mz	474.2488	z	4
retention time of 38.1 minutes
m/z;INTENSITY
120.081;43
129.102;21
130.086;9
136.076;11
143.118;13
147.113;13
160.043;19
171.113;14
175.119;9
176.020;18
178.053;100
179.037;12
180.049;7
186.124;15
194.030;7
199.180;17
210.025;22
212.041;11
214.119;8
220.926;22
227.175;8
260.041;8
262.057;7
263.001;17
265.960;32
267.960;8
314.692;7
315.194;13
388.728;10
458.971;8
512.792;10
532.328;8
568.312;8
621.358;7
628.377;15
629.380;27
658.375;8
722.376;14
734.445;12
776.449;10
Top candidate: DGVGDGQLQALLDHEAKK (0.60)
Precursor neutral mass: 1892.966 Da
Assigned peaks:
129.10  y1-H2O
130.09  y1-NH3
147.11  y1
512.79  y9++
568.31  y10-NH3++

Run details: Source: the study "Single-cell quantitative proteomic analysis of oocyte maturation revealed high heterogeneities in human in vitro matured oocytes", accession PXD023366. In terms of species, the sample is from Homo sapiens. Sample details: material: oocyte (single cell); time: germinal vesicle stage; treatment: none (immature). Cleaved with trypsin. Instrument and fragmentation method: Q Exactive HF, HCD.